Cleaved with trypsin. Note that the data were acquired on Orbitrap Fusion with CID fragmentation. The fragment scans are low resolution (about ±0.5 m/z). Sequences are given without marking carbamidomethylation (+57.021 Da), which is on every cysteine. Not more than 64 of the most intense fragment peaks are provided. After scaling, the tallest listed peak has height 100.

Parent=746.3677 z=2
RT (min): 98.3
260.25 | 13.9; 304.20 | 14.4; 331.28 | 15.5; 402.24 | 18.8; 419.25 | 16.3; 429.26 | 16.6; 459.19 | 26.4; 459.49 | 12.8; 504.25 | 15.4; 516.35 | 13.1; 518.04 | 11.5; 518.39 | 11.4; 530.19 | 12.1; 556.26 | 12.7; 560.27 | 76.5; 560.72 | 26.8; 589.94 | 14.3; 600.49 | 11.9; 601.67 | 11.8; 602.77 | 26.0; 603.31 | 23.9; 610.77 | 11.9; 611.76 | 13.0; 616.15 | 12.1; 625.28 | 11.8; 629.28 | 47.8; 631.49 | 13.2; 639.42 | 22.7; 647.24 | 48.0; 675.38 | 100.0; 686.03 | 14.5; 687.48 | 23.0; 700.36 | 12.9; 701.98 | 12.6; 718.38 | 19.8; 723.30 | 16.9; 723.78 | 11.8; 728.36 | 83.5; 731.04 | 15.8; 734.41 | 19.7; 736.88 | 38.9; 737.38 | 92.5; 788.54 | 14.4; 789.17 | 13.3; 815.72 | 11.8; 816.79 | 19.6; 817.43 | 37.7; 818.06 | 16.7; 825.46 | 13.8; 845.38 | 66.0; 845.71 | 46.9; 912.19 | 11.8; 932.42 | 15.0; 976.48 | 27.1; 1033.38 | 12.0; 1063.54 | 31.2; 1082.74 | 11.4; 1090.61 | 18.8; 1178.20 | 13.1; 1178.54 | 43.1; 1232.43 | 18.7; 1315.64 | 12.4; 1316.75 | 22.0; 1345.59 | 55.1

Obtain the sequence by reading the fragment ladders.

Given a precursor m/z of 746.3677 and a charge of 2+, the neutral mass equals 1490.721 Da.

From the C-terminus, the y series, with water plus one proton (19.018) as its origin:
y2 260.25: +241.23 = possibly K/Q + L/I
y3 331.28: +71.03 = A
y4 402.24: +70.96 = A
y5 459.19: +56.95 = G
y6 560.27: +101.08 = T
y7 675.38: +115.11 = D
y9 845.38: +170.00 = possibly A + V, or G + L/I
y10 976.48: +131.10 = M
y11 1063.54: +87.06 = S
y12 1178.54: +115.00 = D
Gap between the last y ion and the whole peptide (MH+): 313.19 = residues not identified by this step

b ladder from the N-terminus, baseline proton = 1.007:
b ion 429.26: +428.25 = residues not identified by this step
b ion 516.35: +87.09 = S
b ion 647.24: +130.89 = M
b ion 817.43: +170.19 = possibly A + V, or G + L/I
b ion 932.42: +114.99 = D
b ion 1033.38: +100.96 = T
b ion 1232.43: +199.05 = possibly A + K/Q
b ion 1345.59: +113.16 = L/I
From the final b ion to the full peptide (MH+, water subtracted): 128.13 = K/Q

Partial sequence: (313.19 Da)DSM(170.19 Da)DTGAAL(K/Q). Leu and Ile weigh the same, so both are written L.

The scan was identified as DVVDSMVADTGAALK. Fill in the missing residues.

The gap of 313.19 is DVV, calculated 313.164.
The gap of 170.19 is VA, calculated 170.106.
The whole peptide comes to 1490.729 Da, against 1490.721 measured.

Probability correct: 98%
Peak annotations: 260.25 is y2, 331.28 is y3, 402.24 is y4, 459.19 is y5, 560.27 is y6, 675.38 is y7, 845.38 is y9, 976.48 is y10, 1063.54 is y11, 1178.54 is y12, 589.94 is y12^2+, 639.42 is y13^2+, 429.26 is b4, 516.35 is b5, 647.24 is b6, 817.43 is b8, 932.42 is b9, 1033.38 is b10, 1232.43 is b13, 1345.59 is b14, 629.28 is b6-H2O, 728.36 is b7-H2O or y8-H2O, 737.38 is parent-H2O^2+